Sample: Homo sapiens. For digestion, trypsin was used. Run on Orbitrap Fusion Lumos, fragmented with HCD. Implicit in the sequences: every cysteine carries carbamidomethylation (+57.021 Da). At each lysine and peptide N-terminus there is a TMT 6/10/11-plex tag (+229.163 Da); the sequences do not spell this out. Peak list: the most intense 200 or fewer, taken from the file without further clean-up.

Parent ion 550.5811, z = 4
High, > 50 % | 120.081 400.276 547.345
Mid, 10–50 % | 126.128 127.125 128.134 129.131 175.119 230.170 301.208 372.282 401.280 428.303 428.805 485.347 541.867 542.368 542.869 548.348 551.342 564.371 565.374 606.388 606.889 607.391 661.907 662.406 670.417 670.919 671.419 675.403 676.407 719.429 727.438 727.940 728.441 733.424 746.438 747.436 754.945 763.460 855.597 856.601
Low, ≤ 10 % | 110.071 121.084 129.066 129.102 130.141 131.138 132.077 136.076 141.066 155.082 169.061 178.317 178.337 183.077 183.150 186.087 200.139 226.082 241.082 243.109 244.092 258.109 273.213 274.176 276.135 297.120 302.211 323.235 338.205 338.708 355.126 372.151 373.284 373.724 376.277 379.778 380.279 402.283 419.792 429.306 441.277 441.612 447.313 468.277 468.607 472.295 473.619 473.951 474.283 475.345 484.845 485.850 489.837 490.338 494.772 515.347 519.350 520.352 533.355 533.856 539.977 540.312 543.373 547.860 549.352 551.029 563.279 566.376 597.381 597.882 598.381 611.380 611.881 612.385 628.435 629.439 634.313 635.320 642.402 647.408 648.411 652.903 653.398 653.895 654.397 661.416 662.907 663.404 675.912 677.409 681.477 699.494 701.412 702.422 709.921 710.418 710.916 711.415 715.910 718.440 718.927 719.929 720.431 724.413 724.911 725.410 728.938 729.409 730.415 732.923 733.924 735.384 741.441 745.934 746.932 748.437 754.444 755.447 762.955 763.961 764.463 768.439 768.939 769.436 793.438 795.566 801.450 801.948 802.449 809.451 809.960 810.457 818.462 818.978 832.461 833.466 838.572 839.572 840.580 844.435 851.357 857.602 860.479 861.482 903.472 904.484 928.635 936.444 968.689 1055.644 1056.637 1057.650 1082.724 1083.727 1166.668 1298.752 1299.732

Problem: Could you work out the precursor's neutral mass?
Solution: A neutral mass of 2198.295 Da follows from (m/z − 1.00728) × 4.

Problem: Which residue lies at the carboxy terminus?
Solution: The residue is arginine (R).

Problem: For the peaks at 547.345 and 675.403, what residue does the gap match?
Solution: That is a gap of 128.058, so it matches glutamine (Q) (residue mass 128.059).

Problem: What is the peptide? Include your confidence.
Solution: AVFQANQENLPILKR (high)

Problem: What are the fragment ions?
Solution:
175.119	y1
323.235	y3++
379.778	y4++
855.597	y5
428.303	y5++
968.689	y6
484.845	y6++
1082.724	y7
541.867	y7++
606.388	y8++
670.417	y9++
727.438	y10++
762.955	y11++
301.208	b1
400.276	b2
547.345	b3
675.403	b4
746.438	b5
860.479	b6
515.347	y2-NH3
628.435	y3-NH3
838.572	y5-NH3
419.792	y5-NH3++
533.355	y7-NH3++
597.381	y8-H2O++
661.416	y9-H2O++
661.907	y9-NH3++
718.440	y10-H2O++
718.927	y10-NH3++
754.444	y11-NH3++
729.409	b5-NH3
273.213	a1
372.282	a2
519.350	a3
647.408	a4
186.087	internal-AN
226.082	internal-EN-H2O
243.109	internal-NQ
244.092	internal-EN
258.109	internal-QE
276.135	internal-FQ
372.151	internal-NQE
120.081	imm F
230.170	whole tag
126.128	tag reporter
127.125	tag reporter
128.134	tag reporter
129.131	tag reporter
130.141	tag reporter
131.138	tag reporter
121.084	imm F 13C
302.211	b1 13C
373.284	a2 13C
401.280	b2 13C
402.283	b2 13C2
428.805	y5++ 13C
429.306	y5++ 13C2
485.347	y6++ 13C
485.850	y6++ 13C2
520.352	a3 13C
533.856	y7-NH3++ 13C
542.368	y7++ 13C
542.869	y7++ 13C2
543.373	y7++ 13C3
548.348	b3 13C
549.352	b3 13C2
597.882	y8-H2O++ 13C
598.381	y8-H2O++ 13C2
629.439	y3-NH3 13C
648.411	a4 13C
662.406	y9-NH3++ 13C
662.907	y9-NH3++ 13C2
663.404	y9-NH3++ 13C3
670.919	y9++ 13C
671.419	y9++ 13C2
676.407	b4 13C
677.409	b4 13C2
730.415	b5-NH3 13C
747.436	b5 13C
748.437	b5 13C2
839.572	y5-NH3 13C
840.580	y5-NH3 13C2
856.601	y5 13C
857.602	y5 13C2
861.482	b6 13C
1083.727	y7 13C

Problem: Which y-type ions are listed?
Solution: y1, y3, y4, y5, y6, y7, y8, y9, y10 and y11.

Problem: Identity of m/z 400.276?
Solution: m/z 400.276 is due to b2, that is, the first 2 residues (AV), charge 1+.